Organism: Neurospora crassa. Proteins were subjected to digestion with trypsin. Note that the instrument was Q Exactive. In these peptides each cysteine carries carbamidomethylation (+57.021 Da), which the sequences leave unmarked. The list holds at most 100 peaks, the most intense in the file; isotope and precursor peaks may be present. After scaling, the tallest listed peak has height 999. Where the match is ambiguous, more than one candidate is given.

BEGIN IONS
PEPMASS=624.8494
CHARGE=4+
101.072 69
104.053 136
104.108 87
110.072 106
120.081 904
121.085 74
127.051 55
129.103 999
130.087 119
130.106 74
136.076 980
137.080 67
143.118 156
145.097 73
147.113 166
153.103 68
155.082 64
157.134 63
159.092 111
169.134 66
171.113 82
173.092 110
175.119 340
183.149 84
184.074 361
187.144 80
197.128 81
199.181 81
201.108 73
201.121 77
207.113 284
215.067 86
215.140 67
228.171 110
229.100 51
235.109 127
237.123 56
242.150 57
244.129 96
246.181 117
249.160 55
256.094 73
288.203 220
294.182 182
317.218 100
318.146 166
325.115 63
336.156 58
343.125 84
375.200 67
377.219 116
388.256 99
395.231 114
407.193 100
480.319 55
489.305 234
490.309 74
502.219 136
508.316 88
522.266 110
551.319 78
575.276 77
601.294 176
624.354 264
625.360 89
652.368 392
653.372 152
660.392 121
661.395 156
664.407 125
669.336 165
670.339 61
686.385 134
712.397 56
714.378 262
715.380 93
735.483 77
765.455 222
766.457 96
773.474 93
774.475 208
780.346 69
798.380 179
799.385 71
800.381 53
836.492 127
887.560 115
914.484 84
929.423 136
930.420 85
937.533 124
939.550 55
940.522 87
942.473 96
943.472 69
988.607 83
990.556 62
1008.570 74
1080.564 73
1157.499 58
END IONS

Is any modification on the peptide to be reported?
None.

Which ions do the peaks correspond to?
- y1-H2O, 129.103
- Imm-Y, 136.076
- Imm-F, 120.081
- y6, 652.368
- y5, 489.305
- y7, 765.455
- internal-PPV, 294.182
- y1, 147.113
- internal-TYA-H2O, 318.146
- y6 M+1, 653.372
- y8, 836.492
- y9, 937.533
- y1-NH3, 130.087
- y2, 246.181
- internal-PPVT, 395.231
- b2, 228.171
- internal-YATA, 407.193
- y3, 317.218
- y4, 388.256
- internal-ATA, 244.129
- y7 M+1, 766.457
- internal-PPVTL, 508.316
- b7, 735.483
- y5 M+1, 490.309
- y10, 1008.570
- Imm-F M+1, 121.085
- y1-H2O M+1, 130.106
- Imm-Y M+1, 137.080
- y10-H2O, 990.556
- internal-TYA, 336.156
- internal-AAV, 242.150

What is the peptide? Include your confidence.
VKPPVTLFGLDGTYATALYTAAVK
How sure: 99%
Other possibilities: none in contention

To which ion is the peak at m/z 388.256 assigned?
Peak at m/z 388.256, assigned y4: the last 4 residues (AAVK), charge 1+.

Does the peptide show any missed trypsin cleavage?
Zero missed sites.

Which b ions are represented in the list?
b2 and b7.